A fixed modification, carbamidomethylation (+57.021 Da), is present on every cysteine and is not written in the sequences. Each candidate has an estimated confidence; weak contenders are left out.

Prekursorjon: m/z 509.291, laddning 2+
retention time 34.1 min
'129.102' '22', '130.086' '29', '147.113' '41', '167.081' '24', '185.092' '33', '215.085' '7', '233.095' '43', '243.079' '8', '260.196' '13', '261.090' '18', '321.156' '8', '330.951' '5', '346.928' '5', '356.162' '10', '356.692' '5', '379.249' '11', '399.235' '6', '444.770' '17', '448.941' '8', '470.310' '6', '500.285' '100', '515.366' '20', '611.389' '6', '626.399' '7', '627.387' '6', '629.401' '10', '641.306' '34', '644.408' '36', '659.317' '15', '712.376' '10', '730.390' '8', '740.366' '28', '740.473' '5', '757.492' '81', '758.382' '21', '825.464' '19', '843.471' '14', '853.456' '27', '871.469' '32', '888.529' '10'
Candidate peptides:
#1 EMLERVIK	confident, 99%
Mods: none | Elemental formula: C44H80N12O13S | Calculated mass: 1016.5689 Da | Explained intensity: 79% | Cleavages seen: 7 of 7 | Protein match: Melanoma-associated antigen 4 (MAGEA4, P43358) | Measured neutral mass: 1016.567 Da
Labelled peaks: 129.102 = y1-H2O, 130.086 = y1-NH3, 147.113 = y1, 233.095 = a2, 243.079 = b2-H2O, 260.196 = y2, 261.090 = b2, 321.156 = b5-H2O++, 356.162 = b3-H2O, 379.249 = y6++, 399.235 = LER internal, 444.770 = y7++, 500.285 = precursor-H2O++, 515.366 = y4, 626.399 = y5-H2O, 627.387 = y5-NH3, 641.306 = b5-H2O, 644.408 = y5, 659.317 = b5, 730.390 = a6, 757.492 = y6, 758.382 = b6, 843.471 = a7, 853.456 = b7-H2O, 871.469 = b7, 888.529 = y7

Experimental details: The sample was prepared from Homo sapiens. Frag. method: HCD.